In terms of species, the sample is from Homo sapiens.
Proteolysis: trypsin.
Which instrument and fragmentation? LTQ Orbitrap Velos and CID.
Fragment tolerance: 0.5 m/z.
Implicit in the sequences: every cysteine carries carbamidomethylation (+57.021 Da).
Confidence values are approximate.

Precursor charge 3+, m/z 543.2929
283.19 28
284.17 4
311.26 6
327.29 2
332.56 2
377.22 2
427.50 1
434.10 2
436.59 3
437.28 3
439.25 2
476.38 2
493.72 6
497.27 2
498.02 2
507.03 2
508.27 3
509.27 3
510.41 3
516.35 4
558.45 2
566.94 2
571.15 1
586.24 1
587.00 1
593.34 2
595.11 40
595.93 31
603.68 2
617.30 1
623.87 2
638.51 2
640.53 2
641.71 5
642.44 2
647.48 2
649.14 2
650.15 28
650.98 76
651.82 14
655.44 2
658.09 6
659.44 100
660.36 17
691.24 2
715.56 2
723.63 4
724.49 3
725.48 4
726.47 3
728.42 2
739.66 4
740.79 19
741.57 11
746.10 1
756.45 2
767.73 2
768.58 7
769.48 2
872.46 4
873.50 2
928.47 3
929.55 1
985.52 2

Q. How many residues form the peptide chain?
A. The peptide has 13 residues.

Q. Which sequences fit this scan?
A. FYQGFLFSEK[Label:2H(4)]PEK[Label:2H(4)]
Probability: 99%
Competing matches: none in contention

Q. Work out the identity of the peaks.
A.
ion	m/z
y11++	659.44
y10++	595.11
a2	283.19
y12++	740.79
b2	311.26
y7	872.46
y6	725.48
y9++	566.94
b3	439.25
y5	638.51
y3	377.22
b6	756.45
y7 isotope	873.50

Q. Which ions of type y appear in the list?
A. y3, y5, y6, y7, y9, y10, y11 and y12.

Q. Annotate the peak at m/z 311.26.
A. Peak m/z 311.26 -> b2: the first 2 residues (FY), charge 1+.

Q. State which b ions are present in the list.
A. b2, b3 and b6.

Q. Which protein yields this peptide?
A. DNA-dependent protein kinase catalytic subunit (PRKDC, P78527), residues 1961 to 1973.